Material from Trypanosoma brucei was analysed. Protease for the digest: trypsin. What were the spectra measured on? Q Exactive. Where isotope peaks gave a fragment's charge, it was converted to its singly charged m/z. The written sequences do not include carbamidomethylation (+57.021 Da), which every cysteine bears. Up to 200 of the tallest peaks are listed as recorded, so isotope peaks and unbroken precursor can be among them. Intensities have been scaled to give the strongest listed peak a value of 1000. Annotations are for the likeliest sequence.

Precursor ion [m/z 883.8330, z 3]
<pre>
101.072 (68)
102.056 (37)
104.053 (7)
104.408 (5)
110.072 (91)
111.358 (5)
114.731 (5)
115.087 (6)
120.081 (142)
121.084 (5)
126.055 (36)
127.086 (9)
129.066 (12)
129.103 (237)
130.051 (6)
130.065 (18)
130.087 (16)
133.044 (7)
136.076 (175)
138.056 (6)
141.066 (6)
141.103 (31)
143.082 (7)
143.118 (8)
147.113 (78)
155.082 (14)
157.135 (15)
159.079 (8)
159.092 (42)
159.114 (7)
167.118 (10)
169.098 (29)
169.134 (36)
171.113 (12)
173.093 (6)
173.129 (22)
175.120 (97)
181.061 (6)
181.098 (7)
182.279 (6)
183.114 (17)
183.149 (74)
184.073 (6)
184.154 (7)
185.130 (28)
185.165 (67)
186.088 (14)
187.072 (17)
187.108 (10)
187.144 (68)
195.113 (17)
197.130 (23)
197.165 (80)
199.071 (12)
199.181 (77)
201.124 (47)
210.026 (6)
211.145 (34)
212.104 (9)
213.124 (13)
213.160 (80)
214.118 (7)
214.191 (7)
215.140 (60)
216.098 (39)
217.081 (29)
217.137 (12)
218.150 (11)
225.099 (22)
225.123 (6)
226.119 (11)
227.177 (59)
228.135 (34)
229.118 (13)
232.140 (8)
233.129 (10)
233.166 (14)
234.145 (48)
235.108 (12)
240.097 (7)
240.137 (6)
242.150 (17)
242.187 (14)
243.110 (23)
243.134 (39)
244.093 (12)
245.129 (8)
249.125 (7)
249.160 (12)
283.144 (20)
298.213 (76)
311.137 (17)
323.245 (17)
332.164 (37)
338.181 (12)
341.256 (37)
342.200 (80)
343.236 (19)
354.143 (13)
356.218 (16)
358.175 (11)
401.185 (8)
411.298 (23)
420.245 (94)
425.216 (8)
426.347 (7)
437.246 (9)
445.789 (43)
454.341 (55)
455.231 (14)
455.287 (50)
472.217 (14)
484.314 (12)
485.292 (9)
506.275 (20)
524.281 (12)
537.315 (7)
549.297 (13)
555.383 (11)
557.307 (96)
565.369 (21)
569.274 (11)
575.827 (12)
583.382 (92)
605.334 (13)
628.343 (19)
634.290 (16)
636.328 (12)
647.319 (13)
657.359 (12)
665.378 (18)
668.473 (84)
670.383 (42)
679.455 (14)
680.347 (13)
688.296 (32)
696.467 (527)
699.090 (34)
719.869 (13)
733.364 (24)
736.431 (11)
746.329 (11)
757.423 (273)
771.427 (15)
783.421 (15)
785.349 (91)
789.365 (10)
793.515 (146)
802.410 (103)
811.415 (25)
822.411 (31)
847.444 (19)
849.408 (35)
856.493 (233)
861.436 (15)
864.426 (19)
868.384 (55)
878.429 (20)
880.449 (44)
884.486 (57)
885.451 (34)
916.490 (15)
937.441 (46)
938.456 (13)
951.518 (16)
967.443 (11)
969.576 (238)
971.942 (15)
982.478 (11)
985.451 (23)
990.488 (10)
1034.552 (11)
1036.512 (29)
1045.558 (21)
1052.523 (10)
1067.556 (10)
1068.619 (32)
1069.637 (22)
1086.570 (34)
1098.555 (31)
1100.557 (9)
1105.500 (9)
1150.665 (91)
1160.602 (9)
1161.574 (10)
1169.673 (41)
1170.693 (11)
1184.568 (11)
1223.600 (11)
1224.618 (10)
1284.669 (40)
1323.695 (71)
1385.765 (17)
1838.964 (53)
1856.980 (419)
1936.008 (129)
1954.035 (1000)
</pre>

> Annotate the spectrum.
102.056 (immonium E); 110.072 (immonium H); 129.103 (y1-H2O); 130.087 (y1-NH3); 136.076 (immonium Y); 147.113 (y1); 159.114 (int(VS-CO)); 167.118 (int(PP-CO)); 169.098 (int(VS-H2O)); 173.129 (int(TV-CO)); 183.114 (int(TV-H2O)); 183.149 (int(LP-CO)); 184.154 (int(LP-CO) isotope); 185.165 (int(IV-CO)); 187.108 (int(VS)); 195.113 (int(PP)); 199.071 (int(TD-H2O)); 201.124 (int(TV)); 211.145 (int(LP)); 213.160 (int(IV)); 214.191 (a2); 215.140 (int(LE-CO)); 216.098 (int(NT)); 217.081 (int(TD)); 225.099 (int(HS)); 225.123 (int(LE-H2O)); 234.145 (y2); 242.187 (b2); 243.134 (int(LE)); 323.245 (b3-H2O); 338.181 (int(SLH)); 341.256 (b3); 342.200 (int(VLE)); 356.218 (int(LEL)); 358.175 (int(PPY)); 420.245 (y4); 425.216 (int(SLHS)); 426.347 (a4); 445.789 (b8^2); 454.341 (b4); 455.231 (int(PPPY)); 455.287 (int(IVLE)); 472.217 (int(PPYN)); 485.292 (y9^2); 555.383 (a5); 557.307 (y5); 565.369 (b5-H2O); 569.274 (int(PPPYN)); 583.382 (b5); 668.473 (a6); 670.383 (y6); 688.296 (int(PPYNTD)); 696.467 (b6); 757.423 (y7); 793.515 (b7); 856.493 (y8); 969.576 (y9); 1385.765 (y13); 1838.964 (y17-H2O); 1856.980 (y17); 1936.008 (y18-H2O); 1954.035 (y18)

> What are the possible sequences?
KIVLELPPPYNTDTVLVSLHSVSK
Estimated confidence: 99%